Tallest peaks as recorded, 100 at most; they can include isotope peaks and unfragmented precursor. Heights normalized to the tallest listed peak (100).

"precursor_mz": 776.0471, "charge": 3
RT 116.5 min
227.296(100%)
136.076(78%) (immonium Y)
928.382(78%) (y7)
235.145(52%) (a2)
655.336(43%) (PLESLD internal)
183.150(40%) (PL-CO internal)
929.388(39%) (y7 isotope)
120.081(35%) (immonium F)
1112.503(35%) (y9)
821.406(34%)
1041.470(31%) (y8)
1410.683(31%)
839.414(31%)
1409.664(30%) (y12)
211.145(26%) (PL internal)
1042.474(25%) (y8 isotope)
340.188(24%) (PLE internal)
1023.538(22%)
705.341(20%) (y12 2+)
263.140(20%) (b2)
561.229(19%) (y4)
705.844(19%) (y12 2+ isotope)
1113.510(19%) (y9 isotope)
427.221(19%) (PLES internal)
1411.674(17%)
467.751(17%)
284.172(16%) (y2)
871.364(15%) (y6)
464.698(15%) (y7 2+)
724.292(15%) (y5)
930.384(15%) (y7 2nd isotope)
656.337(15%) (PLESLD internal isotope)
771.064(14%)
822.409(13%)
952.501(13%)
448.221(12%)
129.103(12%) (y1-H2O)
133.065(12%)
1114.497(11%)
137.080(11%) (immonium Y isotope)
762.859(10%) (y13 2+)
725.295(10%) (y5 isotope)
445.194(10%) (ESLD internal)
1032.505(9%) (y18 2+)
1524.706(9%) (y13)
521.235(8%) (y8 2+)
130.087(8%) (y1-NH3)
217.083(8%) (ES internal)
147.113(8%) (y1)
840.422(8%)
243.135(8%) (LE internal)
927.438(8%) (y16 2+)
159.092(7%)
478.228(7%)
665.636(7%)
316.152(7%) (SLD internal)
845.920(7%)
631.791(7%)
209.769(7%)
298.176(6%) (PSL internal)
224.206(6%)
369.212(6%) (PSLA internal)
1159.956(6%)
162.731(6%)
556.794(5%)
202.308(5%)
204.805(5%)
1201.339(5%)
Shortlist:
1. YVPLESLDPSLALGFYC(+45.99)QHK: 99%
Chemical formula: C107H160N24O30S2; Precursor mass error: +0.9 ppm; Cleavages seen: 12 of 19; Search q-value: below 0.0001; Measured neutral mass: 2325.119 Da; Order not shown by the fragments: Y1-V2, P3-L4, E5-L7, P9-L11, C17-Q18

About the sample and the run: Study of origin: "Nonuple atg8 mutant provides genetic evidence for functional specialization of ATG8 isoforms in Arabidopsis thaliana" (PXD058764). Organism of origin: Arabidopsis thaliana. Sample conditions: strain: Col-0; material: seedlings, 7-day-old; extract: streptavidin pull-down of biotinylated proteins, on-bead trypsin digest. The proteins had been digested by trypsin. The fragmentation method was HCD, and the measurements were made on Orbitrap Exploris 480.